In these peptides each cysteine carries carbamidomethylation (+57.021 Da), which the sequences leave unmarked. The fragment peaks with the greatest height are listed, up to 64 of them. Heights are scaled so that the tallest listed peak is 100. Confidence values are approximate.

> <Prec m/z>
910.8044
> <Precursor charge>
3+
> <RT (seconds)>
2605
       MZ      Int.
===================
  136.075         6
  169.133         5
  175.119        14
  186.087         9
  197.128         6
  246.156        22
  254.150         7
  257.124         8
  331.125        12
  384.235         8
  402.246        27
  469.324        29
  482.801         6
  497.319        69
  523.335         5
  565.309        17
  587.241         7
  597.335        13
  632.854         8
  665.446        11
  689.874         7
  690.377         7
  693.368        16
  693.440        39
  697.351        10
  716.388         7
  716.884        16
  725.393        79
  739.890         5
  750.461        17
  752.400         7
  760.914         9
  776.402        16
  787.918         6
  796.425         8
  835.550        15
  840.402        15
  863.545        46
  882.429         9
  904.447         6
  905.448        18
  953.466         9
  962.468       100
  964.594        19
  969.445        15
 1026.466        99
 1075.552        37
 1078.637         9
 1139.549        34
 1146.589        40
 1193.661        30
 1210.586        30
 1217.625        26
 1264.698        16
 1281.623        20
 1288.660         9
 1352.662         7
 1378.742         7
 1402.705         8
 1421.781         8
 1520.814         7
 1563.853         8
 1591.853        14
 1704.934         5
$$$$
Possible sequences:
1) RLNIPVGLTNDANAAAIGEM[Oxidation]QYGVAR - secure
Modifications: oxidation on M20 | Formula: C116H192N36O38S | Error: -0.2 ppm | Cleavages seen: 21 of 25 | Source protein: Glucokinase (CTM62_00210, A0A2D3L8G6) | Neutral mass: 2729.391 Da | Order taken from the database: R1-N3, P5-V6, G23-V24
Marked peaks:
136.08  imm. Y
169.13  int PV-CO
175.12  y(1)
186.09  int AN
197.13  int PV
246.16  y(2)
254.15  int PVG
257.12  int ANA
331.13  int TND
384.24  b(3)
402.25  y(4)
469.32  a(4)
482.80  b(9)++
497.32  b(4)
565.31  y(5)
597.34  b(11)++
632.85  b(12)++
665.45  a(6)
689.87  b(13)++
690.38  b(13)++ M+1
693.37  y(6)
693.44  b(6)
716.39  b(14)-H2O++
716.88  b(14)-NH3++
725.39  b(14)++
750.46  b(7)
752.40  b(15)-NH3++
760.91  b(15)++
776.40  y(7)-CH4SO
787.92  b(16)-NH3++
796.43  b(16)++
835.55  a(8)
840.40  y(7)
863.55  b(8)
905.45  y(8)-CH4SO
962.47  y(9)-CH4SO
964.59  b(9)
969.45  y(8)
1026.47  y(9)
1075.55  y(10)-CH4SO
1078.64  b(10)
1139.55  y(10)
1146.59  y(11)-CH4SO
1193.66  b(11)
1210.59  y(11)
1217.63  y(12)-CH4SO
1264.70  b(12)
1281.62  y(12)
1288.66  y(13)-CH4SO
1352.66  y(13)
1378.74  b(13)
1402.71  y(14)-CH4SO
1520.81  b(15)
1563.85  a(16)
1591.85  b(16)
1704.93  b(17)

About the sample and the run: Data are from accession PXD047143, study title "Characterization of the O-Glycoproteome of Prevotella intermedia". The sample derives from Prevotella intermedia ATCC 25611 = DSM 20706. The protease used was trypsin. Spectra were acquired on Orbitrap Fusion Lumos.